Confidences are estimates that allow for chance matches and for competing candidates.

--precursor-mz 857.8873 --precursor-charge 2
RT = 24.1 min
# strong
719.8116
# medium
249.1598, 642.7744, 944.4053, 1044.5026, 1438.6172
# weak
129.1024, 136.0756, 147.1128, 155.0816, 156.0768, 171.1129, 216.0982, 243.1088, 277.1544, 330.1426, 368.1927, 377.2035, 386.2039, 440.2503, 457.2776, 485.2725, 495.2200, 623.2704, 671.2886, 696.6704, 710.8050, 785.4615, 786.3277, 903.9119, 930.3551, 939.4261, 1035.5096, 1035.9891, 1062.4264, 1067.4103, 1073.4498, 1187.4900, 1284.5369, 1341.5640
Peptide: YIPGPNEGTYMDTEK, 99%
Chemical formula: C75H111N17O27S | Error: +2.6 ppm | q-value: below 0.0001 | Protein match: DUF4837 domain-containing protein (Celly_1342, F0RHC8) | Species: Cellulophaga lytica
Assigned peaks:
- y1 +K, 147.1128
- y3 +TE, 377.2035
- y5 +MD, 623.2704
- y6 +Y, 786.3277
- y8 +GT, 944.4053
- y9 +E, 1073.4498
- y10 +N, 1187.4900
- y11 +P, 1284.5369
- y11++, 642.7744
- y12 +G, 1341.5640
- y12++, 671.2886
- y13 +P, 1438.6172
- y13++, 719.8116
- b2 +YI, 277.1544
- y1-H2O, 129.1024
- y13-H2O++, 710.8050
- a2, 249.1598
- int. PG, 155.0816
- int. PGPNE, 495.2200
- immonium Y, 136.0756

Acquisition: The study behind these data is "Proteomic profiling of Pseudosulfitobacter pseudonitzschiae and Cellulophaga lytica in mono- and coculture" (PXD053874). The study covers Cellulophaga lytica and Pseudosulfitobacter pseudonitzschiae. Peptides were generated by digestion with trypsin. The mass spectrometer used was Orbitrap Exploris 480, with HCD as the fragmentation method.